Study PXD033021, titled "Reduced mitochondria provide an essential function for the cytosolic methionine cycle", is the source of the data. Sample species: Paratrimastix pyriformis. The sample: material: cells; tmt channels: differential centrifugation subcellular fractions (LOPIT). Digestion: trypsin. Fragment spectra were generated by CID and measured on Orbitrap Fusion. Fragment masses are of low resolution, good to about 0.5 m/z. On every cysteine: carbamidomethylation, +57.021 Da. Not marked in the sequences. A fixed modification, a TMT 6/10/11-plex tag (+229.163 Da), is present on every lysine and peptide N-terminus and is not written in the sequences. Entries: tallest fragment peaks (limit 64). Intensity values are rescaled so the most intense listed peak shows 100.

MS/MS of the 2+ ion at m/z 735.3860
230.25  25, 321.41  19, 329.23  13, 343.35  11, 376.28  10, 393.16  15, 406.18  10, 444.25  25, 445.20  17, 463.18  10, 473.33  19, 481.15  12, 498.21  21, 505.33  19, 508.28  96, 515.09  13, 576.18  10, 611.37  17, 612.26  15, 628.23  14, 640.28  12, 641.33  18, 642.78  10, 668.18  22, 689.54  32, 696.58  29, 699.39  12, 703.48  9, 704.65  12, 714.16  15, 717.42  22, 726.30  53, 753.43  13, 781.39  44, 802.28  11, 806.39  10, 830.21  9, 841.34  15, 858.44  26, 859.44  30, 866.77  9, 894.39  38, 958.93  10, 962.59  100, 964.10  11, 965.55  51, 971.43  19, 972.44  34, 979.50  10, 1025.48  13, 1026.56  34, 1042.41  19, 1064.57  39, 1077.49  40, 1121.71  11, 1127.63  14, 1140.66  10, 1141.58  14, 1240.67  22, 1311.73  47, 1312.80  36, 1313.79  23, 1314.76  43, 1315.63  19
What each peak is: y9 = 962.59; b2 = 508.28; p-H2O²⁺ = 726.30; b6 = 965.55; b4 = 781.39; y10 = 1077.49; b7 = 1064.57; b5 = 894.39; y7 = 689.54; b3 = 668.18; y5 = 505.33; b1 = 393.16; a4 = 753.43; a3 = 640.28; y8 = 802.28; b8 = 1121.71; y6 = 576.18; y4 = 406.18
Suggested sequence: YDCILAVGSSR
Probability correct: 99%
Chemical formula: C60[13C]4H105N16[15N]O20S
Protein's organism: Paratrimastix pyriformis
Residues whose order the peaks leave open: S9-R11